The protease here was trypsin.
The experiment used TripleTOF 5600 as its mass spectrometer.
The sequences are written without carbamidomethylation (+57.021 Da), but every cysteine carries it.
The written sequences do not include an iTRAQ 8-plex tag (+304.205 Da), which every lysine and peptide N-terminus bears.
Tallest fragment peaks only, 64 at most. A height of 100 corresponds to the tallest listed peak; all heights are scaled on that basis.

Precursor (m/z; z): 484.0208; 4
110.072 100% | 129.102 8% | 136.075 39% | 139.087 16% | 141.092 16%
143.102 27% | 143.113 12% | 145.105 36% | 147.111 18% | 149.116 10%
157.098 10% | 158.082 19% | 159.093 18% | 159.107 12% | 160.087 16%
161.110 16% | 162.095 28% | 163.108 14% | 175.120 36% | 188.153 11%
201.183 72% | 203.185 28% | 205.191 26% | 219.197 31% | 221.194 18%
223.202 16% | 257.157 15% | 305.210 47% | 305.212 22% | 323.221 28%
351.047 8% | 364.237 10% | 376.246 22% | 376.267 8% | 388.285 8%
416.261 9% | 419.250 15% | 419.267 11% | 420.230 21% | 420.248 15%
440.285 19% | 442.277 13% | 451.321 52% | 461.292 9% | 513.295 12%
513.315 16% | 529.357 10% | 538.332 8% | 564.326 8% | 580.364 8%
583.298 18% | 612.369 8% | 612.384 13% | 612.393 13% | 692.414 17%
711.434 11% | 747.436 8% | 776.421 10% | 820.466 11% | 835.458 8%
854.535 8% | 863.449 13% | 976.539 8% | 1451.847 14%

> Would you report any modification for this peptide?
No reportable modification.

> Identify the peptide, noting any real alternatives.
RDAESIHQYLLQR
Conf.: very strong

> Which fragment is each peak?
110.072	Imm-H
136.075	Imm-Y
175.120	y1
305.212	intact tag
416.261	y3
692.414	y5
776.421	b4
820.466	y6
835.458	a5
863.449	b5
976.539	b6

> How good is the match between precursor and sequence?
The theoretical value, m/z 484.0194, yields a relative error of +2.9 ppm.

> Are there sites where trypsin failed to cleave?
1 altogether: after R1.

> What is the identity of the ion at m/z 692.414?
The ion y5 gives the peak at m/z 692.414; it corresponds to the last 5 residues (YLLQR), charge 1+.